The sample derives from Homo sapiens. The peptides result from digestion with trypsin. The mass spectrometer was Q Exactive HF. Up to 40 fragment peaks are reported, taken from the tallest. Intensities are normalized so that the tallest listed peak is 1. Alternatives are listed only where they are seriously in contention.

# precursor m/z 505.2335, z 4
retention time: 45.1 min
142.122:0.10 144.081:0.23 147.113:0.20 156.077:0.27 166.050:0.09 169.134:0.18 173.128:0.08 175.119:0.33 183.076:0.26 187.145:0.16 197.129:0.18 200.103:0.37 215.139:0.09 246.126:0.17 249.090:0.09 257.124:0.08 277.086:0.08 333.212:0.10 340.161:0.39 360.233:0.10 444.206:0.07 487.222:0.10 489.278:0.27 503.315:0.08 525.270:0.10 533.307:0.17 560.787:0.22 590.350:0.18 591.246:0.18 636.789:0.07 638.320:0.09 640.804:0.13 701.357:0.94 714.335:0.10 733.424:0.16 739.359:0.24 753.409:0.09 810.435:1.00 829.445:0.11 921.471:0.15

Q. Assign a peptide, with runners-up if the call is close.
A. ITDNM(+15.99)FC(+57.02)AGYKPDEGKR
Estimated probability: 99%

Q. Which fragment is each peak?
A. 175.12: y1 | 187.15: a2 | 197.13: b2-H2O | 215.14: b2 | 360.23: y3 | 444.21: b4 | 489.28: y4 | 525.27: y9++ | 560.79: y10++ | 591.25: b5 | 640.80: y11++ | 701.36: y6 | 714.34: y12++ | 829.45: y7

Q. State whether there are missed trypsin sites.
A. 1 missed: after K16.